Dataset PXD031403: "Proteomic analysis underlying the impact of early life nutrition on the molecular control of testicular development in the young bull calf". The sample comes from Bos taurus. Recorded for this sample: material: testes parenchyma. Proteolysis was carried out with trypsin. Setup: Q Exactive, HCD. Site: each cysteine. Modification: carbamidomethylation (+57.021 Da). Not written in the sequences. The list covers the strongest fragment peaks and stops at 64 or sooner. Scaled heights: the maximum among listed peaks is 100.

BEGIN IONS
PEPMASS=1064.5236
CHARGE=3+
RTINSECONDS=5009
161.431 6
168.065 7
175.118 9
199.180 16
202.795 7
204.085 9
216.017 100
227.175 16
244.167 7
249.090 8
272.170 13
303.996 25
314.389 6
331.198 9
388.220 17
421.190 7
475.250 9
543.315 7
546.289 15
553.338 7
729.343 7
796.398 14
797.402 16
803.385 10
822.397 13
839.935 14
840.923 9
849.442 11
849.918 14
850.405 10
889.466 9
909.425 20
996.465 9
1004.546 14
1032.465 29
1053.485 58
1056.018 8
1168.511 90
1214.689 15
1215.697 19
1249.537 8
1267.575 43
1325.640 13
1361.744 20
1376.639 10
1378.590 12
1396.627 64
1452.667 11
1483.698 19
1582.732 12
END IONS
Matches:
1. LISQTGPVHAPIFTM[Oxidation]SVEVDGSSFEASGPSK | confident, 99%
Modifications: oxidation on M15 | Matched intensity: 55% | Backbone bonds with an ion: 17 of 30 | Organism: Bos taurus | Residues whose order the peaks leave open: S3-T5, G6-A10, P11-I12, T14-M15, S16-V17, F24-E25, P29-K31
Fragment annotation:
mz,ion
331.198,y(3)
388.220,y(4)
475.250,y(5)
546.289,y(6)
822.397,y(8)
909.425,y(9)
996.465,y(10)
1053.485,y(11)
1168.511,y(12)
1267.575,y(13)
1396.627,y(14)
1582.732,y(16)
227.175,b(2)
543.315,b(5)
1004.546,b(10)
1214.689,b(12)
1361.744,b(13)
839.935,b(16)-H2O(2+)
889.466,b(17)-H2O(2+)
199.180,a(2)
249.090,internal-TM[Oxidation]
1215.697,b(12) 13C